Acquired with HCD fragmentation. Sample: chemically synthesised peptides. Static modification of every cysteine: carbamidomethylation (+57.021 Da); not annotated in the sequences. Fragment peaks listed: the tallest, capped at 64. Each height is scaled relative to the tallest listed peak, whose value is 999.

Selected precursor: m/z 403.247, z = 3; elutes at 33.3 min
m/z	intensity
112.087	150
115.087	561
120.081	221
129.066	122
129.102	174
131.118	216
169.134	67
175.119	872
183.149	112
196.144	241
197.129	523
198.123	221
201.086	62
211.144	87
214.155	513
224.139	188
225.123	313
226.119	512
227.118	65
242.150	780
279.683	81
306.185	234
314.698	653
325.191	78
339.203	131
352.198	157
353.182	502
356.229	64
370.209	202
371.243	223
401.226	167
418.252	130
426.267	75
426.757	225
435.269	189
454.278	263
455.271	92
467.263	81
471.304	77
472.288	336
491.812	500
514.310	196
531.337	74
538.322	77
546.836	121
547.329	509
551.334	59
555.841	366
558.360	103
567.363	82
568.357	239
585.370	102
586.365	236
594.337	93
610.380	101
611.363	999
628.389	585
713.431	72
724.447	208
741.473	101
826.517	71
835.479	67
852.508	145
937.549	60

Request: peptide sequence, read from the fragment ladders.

The precursor appears at m/z 403.247 with charge 3+; its neutral mass is 1206.719 Da.

The y-ion series, read from the C-terminus, with a start of 19.018 (water plus a proton):
y1 175.119: +156.101 = R
y3 418.252: +243.133 = a gap that fits D + K, or R + S (order open)
y4 531.337: +113.085 = L/I
y5 628.389: +97.052 = P
y6 741.473: +113.084 = L/I
MH+ exceeds the last y ion by 466.25, corresponding to an unresolved gap

b ions: N-terminus first, starting mass one proton (1.007):
b2 226.119: +225.112 = a gap that fits P + Q (order open)
b3 339.203: +113.084 = L/I
b4 467.263: +128.060 = Q

That gives {225.112}LQLPL{243.133}R; these steps do not settle the rest. L = Leu or Ile.

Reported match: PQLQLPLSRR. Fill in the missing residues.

The gap of 225.112 is PQ, calculated 225.111.
The gap of 243.133 is SR, calculated 243.133.
Peptide mass: 1206.720 Da (calculated).

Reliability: 99%
Annotation:
175.12 y(1) +R
418.25 y(3) +SR
531.34 y(4) +L
628.39 y(5) +P
314.70 y(5)++
741.47 y(6) +L
371.24 y(6)++
435.27 y(7)++ +Q
491.81 y(8)++ +L
555.84 y(9)++ +Q
226.12 b(2) +PQ
339.20 b(3) +L
467.26 b(4) +Q
401.23 y(3)-NH3
514.31 y(4)-NH3
610.38 y(5)-H2O
611.36 y(5)-NH3
306.19 y(5)-NH3++
724.45 y(6)-NH3
852.51 y(7)-NH3
426.27 y(7)-H2O++
426.76 y(7)-NH3++
546.84 y(9)-H2O++
547.33 y(9)-NH3++
198.12 a(2)
183.15 internal LP-CO
211.14 internal LP
214.16 internal QL-CO
242.15 internal QL
370.21 internal QLQ
454.28 internal PLSR
112.09 imm R-NH3